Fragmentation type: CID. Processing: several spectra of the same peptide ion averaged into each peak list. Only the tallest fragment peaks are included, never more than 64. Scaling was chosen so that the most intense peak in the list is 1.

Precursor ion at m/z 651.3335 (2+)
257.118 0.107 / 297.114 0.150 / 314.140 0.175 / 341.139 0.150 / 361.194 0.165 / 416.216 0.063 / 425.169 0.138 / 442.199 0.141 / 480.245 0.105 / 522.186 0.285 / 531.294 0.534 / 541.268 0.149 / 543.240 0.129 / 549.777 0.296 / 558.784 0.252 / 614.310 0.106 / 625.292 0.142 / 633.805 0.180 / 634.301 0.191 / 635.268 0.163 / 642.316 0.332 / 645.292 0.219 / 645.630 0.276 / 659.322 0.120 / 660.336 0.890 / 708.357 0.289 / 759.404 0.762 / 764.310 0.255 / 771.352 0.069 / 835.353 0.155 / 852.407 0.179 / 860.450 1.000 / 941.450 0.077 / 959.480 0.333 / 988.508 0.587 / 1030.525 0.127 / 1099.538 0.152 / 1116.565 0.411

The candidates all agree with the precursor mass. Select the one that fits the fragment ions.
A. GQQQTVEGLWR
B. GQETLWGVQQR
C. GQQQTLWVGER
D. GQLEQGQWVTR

Option A. Matches among the b and y ions: 14 for A, 2 for B, 10 for C and 2 for D.

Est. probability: 0.99
Annotation: 257.118 -> int QQ, 297.114 -> b3-NH3, 314.140 -> b3, 361.194 -> y2, 425.169 -> b4-NH3, 442.199 -> b4, 531.294 -> y4, 543.240 -> b5, 549.777 -> y9-H2O 2+, 558.784 -> y9 2+, 614.310 -> y10-NH3 2+, 625.292 -> b6-NH3, 642.316 -> b6, 660.336 -> y5, 759.404 -> y6, 771.352 -> b7, 860.450 -> y7, 941.450 -> b9, 988.508 -> y8, 1099.538 -> y9-NH3, 1116.565 -> y9